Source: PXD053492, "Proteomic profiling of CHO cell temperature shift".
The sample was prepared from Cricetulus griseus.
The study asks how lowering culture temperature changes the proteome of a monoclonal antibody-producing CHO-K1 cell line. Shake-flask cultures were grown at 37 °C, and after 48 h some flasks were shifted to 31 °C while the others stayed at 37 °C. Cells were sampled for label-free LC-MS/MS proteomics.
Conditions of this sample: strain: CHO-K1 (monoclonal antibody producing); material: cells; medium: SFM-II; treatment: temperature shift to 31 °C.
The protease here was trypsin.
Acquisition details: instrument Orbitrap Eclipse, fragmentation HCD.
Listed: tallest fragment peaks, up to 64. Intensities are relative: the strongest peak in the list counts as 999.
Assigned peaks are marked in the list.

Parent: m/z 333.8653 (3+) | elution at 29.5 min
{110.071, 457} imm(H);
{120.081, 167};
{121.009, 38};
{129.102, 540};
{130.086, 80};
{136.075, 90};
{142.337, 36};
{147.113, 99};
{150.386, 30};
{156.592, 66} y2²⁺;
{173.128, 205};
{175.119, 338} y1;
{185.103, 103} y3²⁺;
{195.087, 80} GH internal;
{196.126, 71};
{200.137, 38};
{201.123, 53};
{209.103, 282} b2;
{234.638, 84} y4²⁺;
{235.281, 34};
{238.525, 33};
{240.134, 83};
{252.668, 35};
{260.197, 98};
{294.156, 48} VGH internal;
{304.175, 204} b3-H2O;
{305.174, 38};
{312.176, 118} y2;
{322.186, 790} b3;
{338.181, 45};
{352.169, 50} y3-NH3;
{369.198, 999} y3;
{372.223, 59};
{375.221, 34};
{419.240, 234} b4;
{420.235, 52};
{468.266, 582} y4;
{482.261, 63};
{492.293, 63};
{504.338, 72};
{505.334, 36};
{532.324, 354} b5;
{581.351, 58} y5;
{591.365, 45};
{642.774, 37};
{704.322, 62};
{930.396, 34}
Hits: {"HALPLVGHR": "confident"}
Mass error: -3.3 ppm; Observed mass: 998.574 Da